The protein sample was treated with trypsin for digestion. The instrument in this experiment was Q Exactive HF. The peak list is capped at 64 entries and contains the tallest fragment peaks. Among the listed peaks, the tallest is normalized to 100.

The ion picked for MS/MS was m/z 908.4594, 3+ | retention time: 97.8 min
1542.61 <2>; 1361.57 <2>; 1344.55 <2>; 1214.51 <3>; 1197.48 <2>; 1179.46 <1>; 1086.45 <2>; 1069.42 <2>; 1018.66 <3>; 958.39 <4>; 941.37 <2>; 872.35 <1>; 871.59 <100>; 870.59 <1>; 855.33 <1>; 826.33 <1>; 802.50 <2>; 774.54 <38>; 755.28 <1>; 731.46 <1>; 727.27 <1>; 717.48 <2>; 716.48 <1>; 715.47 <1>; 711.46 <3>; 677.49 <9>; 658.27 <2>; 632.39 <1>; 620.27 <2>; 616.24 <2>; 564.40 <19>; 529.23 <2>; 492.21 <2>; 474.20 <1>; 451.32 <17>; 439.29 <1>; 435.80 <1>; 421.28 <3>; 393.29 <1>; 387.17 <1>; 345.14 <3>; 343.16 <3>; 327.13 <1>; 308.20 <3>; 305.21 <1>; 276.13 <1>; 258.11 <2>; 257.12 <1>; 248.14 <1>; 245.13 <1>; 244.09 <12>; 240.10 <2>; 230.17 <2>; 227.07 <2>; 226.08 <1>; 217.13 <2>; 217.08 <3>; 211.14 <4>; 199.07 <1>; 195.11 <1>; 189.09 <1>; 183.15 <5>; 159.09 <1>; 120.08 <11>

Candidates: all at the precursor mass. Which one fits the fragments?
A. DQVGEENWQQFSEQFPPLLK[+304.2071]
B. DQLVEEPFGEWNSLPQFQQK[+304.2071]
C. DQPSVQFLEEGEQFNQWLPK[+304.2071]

It's A: DQVGEENWQQFSEQFPPLLK[+304.2071]. Count the b and y ions that match: 14 for A, 2 for B and 2 for C.

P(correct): 99%
Peak labels: 871.59 [y(5)+] | 774.54 [y(4)+] | 564.40 [y(2)+] | 451.32 [y(1)+] | 244.09 [b(2)+] | 120.08 [F immonium] | 677.49 [y(3)+] | 183.15 [int(PL-CO)] | 958.39 [b(8)+] | 211.14 [int(PL)] | 345.14 [int(SEQ)] | 308.20 [int(PPL)] | 1018.66 [y(6)+] | 1214.51 [b(10)+] | 343.16 [b(3)+] | 217.08 [int(SE)] | 421.28 [int(PPLL)] | 1086.45 [b(9)+] | 529.23 [b(5)+] | 1197.48 [b(10)-NH3+] | 1069.42 [b(9)-NH3+] | 240.10 [int(EQ-H2O)] | 258.11 [int(EQ)] | 492.21 [int(QFSE)] | 941.37 [b(8)-NH3+] | 227.07 [b(2)-NH3+] | 1344.55 [b(11)-NH3+] | 217.13 [int(FP-CO)] | 1361.57 [b(11)+] | 658.27 [b(6)+] | 195.11 [int(PP)] | 159.09 [W immonium] | 276.13 [int(QF)] | 305.21 [tag ion] | 248.14 [int(QF-CO)] | 257.12 [int(QQ)] | 189.09 [int(SE-CO)] | 245.13 [int(FP)] | 327.13 [int(SEQ-H2O)] | 755.28 [b(7)-NH3+] | 199.07 [int(SE-H2O)] | 226.08 [b(2)-H2O+]